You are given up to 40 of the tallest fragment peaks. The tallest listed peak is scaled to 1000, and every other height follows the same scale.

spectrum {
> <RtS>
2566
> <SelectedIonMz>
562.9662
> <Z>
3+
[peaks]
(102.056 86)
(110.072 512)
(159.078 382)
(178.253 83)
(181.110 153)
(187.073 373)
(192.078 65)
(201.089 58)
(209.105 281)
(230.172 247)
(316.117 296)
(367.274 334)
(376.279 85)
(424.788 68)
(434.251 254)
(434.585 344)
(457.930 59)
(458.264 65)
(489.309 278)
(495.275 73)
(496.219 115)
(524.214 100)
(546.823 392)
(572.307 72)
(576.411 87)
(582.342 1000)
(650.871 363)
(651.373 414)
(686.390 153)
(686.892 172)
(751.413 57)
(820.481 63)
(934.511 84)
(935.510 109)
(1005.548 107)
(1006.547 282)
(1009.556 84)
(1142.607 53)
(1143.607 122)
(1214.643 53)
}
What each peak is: 376.279 y1, 367.274 y2++, 424.788 y3++, 489.309 y4++, 546.823 y5++, 582.342 y6++, 650.871 y7++, 686.390 y8++, 457.930 y8+++, 187.073 b2, 316.117 b3, 524.214 b5, 159.078 a2, 496.219 a5, 181.110 int AH-CO, 201.089 int AE, 209.105 int AH, 102.056 imm E, 110.072 imm H, 230.172 tag ion, 458.264 y8+++ isotope, 651.373 y7++ isotope, 686.892 y8++ isotope
Candidate peptides:
1. DAEAHADEDK[+229.1629]K[+229.1629] 0.99
Modifications: a TMT 6/10/11-plex tag on K10 and a TMT 6/10/11-plex tag on K11
Chemical formula: C65[13C]8H117N17[15N]2O26
Calculated monoisotopic mass: 1685.8626 Da
Error: +8.4 ppm
Backbone bonds with an ion: 9 of 10
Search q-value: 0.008
Protein's organism: Desulfitobacterium hafniense
Neutral mass: 1685.877 Da
Stretches of unproven order: D1-A2

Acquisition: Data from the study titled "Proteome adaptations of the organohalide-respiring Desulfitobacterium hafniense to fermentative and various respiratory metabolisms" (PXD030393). Organism: Desulfitobacterium hafniense DCB-2. Sample details: strain: DCB-2; material: cells; extract: OFF-Gel peptide fraction; fraction: 01. Protease for the digest: trypsin. The spectra come from Orbitrap Fusion Lumos, and fragmentation was by HCD.